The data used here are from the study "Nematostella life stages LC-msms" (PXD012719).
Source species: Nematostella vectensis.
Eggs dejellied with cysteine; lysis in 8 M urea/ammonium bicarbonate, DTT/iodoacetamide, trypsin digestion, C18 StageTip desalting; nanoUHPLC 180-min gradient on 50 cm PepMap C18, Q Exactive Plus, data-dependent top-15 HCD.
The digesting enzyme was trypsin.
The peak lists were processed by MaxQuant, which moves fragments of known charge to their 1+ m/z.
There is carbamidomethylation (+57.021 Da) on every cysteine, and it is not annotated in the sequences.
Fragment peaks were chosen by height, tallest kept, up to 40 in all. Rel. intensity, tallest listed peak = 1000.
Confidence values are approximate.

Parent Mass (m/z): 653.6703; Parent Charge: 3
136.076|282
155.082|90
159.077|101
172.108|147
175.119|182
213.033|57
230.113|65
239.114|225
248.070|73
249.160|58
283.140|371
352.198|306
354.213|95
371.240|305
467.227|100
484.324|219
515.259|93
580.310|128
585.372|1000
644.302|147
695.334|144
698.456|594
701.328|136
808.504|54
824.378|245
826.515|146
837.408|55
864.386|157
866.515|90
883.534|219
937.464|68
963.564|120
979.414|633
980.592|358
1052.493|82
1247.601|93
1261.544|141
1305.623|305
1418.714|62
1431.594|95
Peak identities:
* 175.119 = y1 +R
* 371.240 = y3 +PV
* 484.324 = y4 +L
* 585.372 = y5 +T
* 698.456 = y6 +I
* 826.515 = y7 +Q
* 883.534 = y8 +G
* 980.592 = y9 +P
* 239.114 = b2 +TH
* 352.198 = b3 +L
* 515.259 = b4 +Y
* 644.302 = b5 +E
* 701.328 = b6 +G
* 864.386 = b7 +Y
* 979.414 = b8 +D
* 1261.544 = b11 +PGQ
* 354.213 = y3-NH3
* 808.504 = y7-H2O
* 866.515 = y8-NH3
* 963.564 = y9-NH3
* 155.082 = internal PG
* 283.140 = internal PGQ
* 136.076 = immonium Y
Suggested sequence: THLYEGYDPGQITLPVR, confident
Formula: C89H135N23O27
Monoisotopic mass: 1957.9898 Da
Matched intensity: 76%
Bond coverage: 14 of 16
Protein's organism: Nematostella vectensis